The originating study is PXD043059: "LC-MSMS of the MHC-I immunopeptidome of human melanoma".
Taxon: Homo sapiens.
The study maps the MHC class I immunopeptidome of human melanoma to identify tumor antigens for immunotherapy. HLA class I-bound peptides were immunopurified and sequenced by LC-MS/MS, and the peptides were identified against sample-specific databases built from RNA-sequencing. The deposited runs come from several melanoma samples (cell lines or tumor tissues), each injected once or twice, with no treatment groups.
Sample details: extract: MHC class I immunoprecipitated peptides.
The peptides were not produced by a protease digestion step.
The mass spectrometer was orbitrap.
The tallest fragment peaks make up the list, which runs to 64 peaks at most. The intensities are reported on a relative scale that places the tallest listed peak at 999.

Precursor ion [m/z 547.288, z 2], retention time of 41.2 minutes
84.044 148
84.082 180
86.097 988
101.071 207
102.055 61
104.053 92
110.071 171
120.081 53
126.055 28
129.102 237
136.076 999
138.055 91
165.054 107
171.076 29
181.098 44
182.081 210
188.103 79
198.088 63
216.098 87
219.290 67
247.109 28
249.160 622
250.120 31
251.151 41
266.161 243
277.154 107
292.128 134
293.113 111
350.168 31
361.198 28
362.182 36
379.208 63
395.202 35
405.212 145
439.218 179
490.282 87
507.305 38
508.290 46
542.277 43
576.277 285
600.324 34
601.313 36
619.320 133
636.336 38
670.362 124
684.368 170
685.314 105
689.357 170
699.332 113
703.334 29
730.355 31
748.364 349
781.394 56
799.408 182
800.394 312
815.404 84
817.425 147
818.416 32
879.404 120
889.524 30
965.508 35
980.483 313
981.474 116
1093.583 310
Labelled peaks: 182.081: y1, 439.218: y3, 576.277: y4, 689.357: y5, 817.425: y6, 980.483: y7, 277.154: b2, 405.212: b3, 293.113: y2-H2O, 799.408: y6-H2O, 800.394: y6-NH3, 249.160: a2, 251.151: internal-IH, 266.161: internal-HK, 292.128: internal-YQ, 379.208: internal-QIH, 395.202: internal-HKE, 507.305: internal-QIHK, 508.290: internal-IHKE, 84.044: imm E-H2O, 84.082: imm K-NH3, 86.097: imm L/I, 101.071: imm Q, 102.055: imm E, 110.071: imm H, 136.076: imm Y
Candidate: IYQIHKEY
Estimated confidence: 99%
Mods: none | Explained intensity: 66% | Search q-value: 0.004 | From protein: Methionine synthase (MTR, Q99707) | Protein positions: 78-85 | Species: Homo sapiens | Measured neutral mass: 1092.561 Da